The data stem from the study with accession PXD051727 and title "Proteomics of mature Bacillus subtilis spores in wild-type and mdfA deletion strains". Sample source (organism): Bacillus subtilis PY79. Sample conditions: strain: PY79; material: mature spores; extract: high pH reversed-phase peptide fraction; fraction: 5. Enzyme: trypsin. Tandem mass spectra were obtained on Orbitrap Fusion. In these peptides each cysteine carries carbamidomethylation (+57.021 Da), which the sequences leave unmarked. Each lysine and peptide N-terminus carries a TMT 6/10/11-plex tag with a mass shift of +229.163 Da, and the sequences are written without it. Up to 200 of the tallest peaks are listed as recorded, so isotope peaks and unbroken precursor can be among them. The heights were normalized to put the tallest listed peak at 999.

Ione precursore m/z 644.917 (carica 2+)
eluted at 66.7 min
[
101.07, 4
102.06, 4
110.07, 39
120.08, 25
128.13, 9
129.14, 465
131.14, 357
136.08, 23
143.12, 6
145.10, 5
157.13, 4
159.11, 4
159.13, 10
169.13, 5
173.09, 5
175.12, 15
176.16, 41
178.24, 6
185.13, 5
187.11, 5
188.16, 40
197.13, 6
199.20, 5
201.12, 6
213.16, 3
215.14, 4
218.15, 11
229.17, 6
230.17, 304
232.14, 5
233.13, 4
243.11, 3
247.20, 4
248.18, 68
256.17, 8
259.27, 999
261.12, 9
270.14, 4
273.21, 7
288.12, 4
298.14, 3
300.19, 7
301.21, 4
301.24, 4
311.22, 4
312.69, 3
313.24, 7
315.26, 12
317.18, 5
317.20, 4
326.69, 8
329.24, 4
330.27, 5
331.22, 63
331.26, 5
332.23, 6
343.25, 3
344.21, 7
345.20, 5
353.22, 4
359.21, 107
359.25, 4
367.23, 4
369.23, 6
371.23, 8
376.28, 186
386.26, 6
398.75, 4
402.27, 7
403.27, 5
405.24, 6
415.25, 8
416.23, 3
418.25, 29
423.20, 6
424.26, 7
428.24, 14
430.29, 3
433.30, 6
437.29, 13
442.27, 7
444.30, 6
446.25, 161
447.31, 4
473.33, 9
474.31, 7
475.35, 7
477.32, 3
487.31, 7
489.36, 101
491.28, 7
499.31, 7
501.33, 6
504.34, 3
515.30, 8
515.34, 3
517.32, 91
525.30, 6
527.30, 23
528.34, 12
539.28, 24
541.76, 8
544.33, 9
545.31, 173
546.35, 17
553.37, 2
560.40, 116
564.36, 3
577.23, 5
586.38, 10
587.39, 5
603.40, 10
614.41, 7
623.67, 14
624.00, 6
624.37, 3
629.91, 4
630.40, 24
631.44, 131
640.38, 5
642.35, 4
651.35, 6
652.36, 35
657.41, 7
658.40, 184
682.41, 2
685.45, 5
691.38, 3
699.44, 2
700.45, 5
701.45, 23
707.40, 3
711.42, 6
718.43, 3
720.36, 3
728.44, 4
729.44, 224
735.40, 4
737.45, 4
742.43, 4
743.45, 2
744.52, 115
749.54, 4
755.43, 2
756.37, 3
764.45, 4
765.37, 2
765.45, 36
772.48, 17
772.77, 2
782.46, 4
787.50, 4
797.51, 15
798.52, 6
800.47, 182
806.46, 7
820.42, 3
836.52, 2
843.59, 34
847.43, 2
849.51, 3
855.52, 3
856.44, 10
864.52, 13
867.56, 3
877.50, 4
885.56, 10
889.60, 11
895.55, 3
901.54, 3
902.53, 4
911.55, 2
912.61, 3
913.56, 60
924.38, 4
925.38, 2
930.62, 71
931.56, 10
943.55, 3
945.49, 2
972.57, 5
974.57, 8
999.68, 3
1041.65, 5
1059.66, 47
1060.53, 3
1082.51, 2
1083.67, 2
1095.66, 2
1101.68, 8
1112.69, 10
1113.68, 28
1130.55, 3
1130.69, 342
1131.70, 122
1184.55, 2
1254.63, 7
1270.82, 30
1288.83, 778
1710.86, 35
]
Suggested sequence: ESVLAALK
Reliability: 0.99
Mods: only the fixed ones
Elemental formula: C53[13C]8H107N11[15N]2O16
Theoretical neutral mass: 1287.8168 Da
Explained intensity: 60%
Bonds covered: 7 of 7
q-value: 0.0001
Species: Bacillus subtilis
Labelled peaks:
mz,ion
376.28,y1
489.36,y2
560.40,y3
631.44,y4
744.52,y5
843.59,y6
930.62,y7
359.21,b1
446.25,b2
545.31,b3
658.40,b4
729.44,b5
800.47,b6
913.56,b7
359.25,y1-NH3
614.41,y4-NH3
912.61,y7-H2O
428.24,b2-H2O
527.30,b3-H2O
640.38,b4-H2O
711.42,b5-H2O
782.46,b6-H2O
895.55,b7-H2O
331.22,a1
418.25,a2
517.32,a3
630.40,a4
772.48,a6
885.56,a7
1288.83,precursor
256.17,internal-LAA
300.19,internal-SVL
371.23,internal-SVLA
102.06,immonium E
230.17,tag ion
128.13,reporter ion
129.14,reporter ion
131.14,reporter ion